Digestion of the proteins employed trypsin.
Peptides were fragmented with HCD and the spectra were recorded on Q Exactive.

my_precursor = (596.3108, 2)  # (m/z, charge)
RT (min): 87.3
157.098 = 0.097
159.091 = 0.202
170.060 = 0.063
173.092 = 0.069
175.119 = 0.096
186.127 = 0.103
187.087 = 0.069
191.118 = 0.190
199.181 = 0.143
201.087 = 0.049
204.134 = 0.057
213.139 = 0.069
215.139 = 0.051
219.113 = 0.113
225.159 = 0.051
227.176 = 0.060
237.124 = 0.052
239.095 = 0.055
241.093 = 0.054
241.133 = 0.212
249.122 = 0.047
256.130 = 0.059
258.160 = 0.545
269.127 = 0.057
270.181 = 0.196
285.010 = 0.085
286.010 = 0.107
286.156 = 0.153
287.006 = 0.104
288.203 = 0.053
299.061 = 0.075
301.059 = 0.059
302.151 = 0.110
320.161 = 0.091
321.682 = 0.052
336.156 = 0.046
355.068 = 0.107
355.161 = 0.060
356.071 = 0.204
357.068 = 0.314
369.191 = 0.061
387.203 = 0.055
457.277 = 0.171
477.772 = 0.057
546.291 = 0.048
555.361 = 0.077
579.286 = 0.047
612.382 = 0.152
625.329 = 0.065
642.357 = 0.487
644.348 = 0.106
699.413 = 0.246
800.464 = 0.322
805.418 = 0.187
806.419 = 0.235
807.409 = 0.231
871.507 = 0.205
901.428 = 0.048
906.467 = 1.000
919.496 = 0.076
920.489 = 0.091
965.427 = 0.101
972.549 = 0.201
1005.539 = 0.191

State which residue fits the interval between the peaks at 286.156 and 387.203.
The gap comes to 101.047. The residue that fits is threonine (T), residue mass 101.048.

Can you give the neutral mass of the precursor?
M = (m/z − 1.00728) × 2 = 1190.607 Da.

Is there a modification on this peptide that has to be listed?
None.

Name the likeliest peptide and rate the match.
WVTYPEQIR (prob. 0.99)

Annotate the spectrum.
175.119,y1 +R
288.203,y2 +I
642.357,y5 +PEQ
321.682,y5++
805.418,y6 +Y
906.467,y7 +T
1005.539,y8 +V
286.156,b2 +WV
387.203,b3 +T
625.329,y5-NH3
369.191,b3-H2O
258.160,a2
355.161,PEQ internal
159.091,imm. W

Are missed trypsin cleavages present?
The peptide contains none.